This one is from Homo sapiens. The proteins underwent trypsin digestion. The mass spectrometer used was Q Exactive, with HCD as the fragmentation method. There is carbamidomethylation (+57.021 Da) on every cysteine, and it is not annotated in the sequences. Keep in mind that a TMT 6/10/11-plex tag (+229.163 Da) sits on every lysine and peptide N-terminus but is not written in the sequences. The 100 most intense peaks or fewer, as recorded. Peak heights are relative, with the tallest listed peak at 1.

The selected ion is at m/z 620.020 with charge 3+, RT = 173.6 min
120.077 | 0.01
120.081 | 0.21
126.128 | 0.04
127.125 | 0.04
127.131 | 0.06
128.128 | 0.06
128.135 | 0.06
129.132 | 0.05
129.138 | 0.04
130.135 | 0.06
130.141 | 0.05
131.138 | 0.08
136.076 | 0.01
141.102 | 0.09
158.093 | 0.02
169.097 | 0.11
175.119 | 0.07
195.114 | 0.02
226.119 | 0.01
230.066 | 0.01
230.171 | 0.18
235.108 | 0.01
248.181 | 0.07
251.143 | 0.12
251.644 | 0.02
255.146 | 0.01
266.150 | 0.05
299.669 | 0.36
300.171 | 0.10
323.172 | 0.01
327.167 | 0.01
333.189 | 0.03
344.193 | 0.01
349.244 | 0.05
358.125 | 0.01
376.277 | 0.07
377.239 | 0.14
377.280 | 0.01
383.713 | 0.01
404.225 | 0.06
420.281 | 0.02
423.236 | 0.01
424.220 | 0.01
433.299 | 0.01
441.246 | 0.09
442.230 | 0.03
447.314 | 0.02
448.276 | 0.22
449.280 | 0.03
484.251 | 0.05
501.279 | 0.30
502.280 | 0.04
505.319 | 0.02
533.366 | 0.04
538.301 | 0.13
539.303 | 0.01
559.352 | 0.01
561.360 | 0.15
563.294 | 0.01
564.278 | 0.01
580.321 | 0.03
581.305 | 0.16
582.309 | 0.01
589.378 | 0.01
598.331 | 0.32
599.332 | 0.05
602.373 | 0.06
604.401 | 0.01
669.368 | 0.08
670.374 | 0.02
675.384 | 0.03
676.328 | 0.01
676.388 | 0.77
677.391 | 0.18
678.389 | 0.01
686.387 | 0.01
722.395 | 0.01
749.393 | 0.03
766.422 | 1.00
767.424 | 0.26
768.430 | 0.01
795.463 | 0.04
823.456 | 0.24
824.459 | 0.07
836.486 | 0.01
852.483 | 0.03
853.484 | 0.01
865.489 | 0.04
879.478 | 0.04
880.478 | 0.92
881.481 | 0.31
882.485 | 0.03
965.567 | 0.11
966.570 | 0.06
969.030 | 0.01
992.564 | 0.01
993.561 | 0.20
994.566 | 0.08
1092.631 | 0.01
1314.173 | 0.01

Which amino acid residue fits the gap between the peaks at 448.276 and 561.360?
Delta = 113.084; match: leucine or isoleucine (L/I) (residue mass 113.084).

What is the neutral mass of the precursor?
1857.038 Da, obtained as 3 × (m/z − 1.00728).

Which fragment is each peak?
175.119 y1+ | 333.189 y3+ | 404.225 y4+ | 501.279 y5+ | 251.143 y5++ | 598.331 y6+ | 299.669 y6++ | 669.368 y7+ | 766.422 y8+ | 383.713 y8++ | 865.489 y9+ | 377.239 b1+ | 448.276 b2+ | 561.360 b3+ | 676.388 b4+ | 823.456 b5+ | 880.478 b6+ | 993.561 b7+ | 1092.631 b8+ | 158.093 y1-NH3+ | 484.251 y5-NH3+ | 580.321 y6-H2O+ | 581.305 y6-NH3+ | 749.393 y8-NH3+ | 349.244 a1+ | 420.281 a2+ | 533.366 a3+ | 795.463 a5+ | 852.483 a6+ | 965.567 a7+ | 141.102 int. PA-CO | 169.097 int. PA | 195.114 int. PP | 226.119 int. PAG | 266.150 int. PAP | 323.172 int. PPAG | 327.167 int. PAGT | 424.220 int. PPAGT | 120.081 Imm-F | 230.171 intact tag | 126.128 tag reporter | 127.125 tag reporter | 127.131 tag reporter | 128.128 tag reporter | 128.135 tag reporter | 129.132 tag reporter | 129.138 tag reporter | 130.135 tag reporter | 130.141 tag reporter | 131.138 tag reporter | 251.644 y5++ M+1 | 300.171 y6++ M+1 | 449.280 b2+ M+1 | 502.280 y5+ M+1 | 582.309 y6-NH3+ M+1 | 599.332 y6+ M+1 | 670.374 y7+ M+1 | 677.391 b4+ M+1 | 678.389 b4+ M+2 | 767.424 y8+ M+1 | 768.430 y8+ M+2 | 824.459 b5+ M+1 | 853.484 a6+ M+1 | 881.481 b6+ M+1 | 882.485 b6+ M+2 | 966.570 a7+ M+1 | 994.566 b7+ M+1

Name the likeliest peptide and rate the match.
FALDFGLVPAPPAGTR, probability 0.99